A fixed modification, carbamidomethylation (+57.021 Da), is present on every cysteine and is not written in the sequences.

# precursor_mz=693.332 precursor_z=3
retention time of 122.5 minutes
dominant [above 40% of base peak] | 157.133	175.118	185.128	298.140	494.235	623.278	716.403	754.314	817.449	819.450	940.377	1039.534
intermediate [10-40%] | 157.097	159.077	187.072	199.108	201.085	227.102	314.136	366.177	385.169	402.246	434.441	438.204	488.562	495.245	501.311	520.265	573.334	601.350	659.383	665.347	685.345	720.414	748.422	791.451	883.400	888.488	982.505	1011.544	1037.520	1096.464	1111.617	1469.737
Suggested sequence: RPLSFFAYGVGEMEGFDR
Est. probability: 99%
Calculated monoisotopic mass: 2076.9727 Da
Bonds covered: 10 of 17
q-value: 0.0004
Protein match: DNA ligase (ligA, Q1LNG5)
Location: 266-283
Protein's organism: Cupriavidus metallidurans
Observed mass: 2076.974 Da
Identified fragments: 157.097: internal-GV; 159.077: internal-GE-28; 175.118: y1; 187.072: internal-GE; 494.235: y4; 520.265: b9(2+); 601.350: b5; 623.278: y5; 720.414: a6; 748.422: b6; 754.314: y6; 791.451: a7; 819.450: b7; 940.377: y8; 982.505: b8; 1011.544: a9; 1039.534: b9; 1096.464: y10

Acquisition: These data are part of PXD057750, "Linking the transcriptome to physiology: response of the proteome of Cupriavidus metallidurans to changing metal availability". The biological material was derived from Cupriavidus metallidurans CH34. Conditions of this sample: medium: Tris-buffered mineral salt medium with sodium gluconate. The protein sample was treated with trypsin for digestion. Spectra were acquired by HCD fragmentation; the instrument was Orbitrap Exploris 480.